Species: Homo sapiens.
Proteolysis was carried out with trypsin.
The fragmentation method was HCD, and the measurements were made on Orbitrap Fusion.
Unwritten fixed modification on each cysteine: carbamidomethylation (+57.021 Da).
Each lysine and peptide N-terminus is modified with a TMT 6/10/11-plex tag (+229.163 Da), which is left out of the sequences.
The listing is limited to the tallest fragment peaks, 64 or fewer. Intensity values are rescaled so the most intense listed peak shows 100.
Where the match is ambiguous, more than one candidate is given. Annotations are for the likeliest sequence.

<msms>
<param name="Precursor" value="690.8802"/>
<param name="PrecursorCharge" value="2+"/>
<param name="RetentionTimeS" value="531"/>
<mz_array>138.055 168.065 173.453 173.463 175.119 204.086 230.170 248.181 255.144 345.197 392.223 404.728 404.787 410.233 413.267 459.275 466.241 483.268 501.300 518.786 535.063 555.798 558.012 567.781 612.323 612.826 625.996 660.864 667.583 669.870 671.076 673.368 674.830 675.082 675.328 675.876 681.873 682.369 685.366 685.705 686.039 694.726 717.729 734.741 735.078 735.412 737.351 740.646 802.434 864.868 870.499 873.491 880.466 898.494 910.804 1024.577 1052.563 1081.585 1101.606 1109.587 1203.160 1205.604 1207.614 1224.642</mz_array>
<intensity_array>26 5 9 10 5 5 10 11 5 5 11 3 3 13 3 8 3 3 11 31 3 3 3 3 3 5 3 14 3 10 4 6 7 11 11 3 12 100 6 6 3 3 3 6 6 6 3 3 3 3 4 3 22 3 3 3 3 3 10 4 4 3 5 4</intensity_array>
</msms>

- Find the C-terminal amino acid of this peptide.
  Arginine [R].

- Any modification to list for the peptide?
  No modifications to list.

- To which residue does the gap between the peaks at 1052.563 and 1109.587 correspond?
  A gap of 57.024 fits glycine (G), residue mass 57.021.

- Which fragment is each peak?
  precursor-NH3^2+ 682.369
y11^2+ 518.786
y10 880.466
precursor-H2O^2+ 681.873
b2 501.300
cleaved tag 230.170
y1 175.119
y2-NH3 255.144
b1 345.197
b10 1109.587
a7 870.499
y5-NH3 466.241
b9 1052.563
a9 1024.577
y5 483.268
b7 898.494

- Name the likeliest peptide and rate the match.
  DRPVGGSPGGPR
Probability correct: 98%

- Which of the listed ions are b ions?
  b1, b2, b7, b9 and b10.

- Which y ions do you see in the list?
  y1, y5, y10 and y11.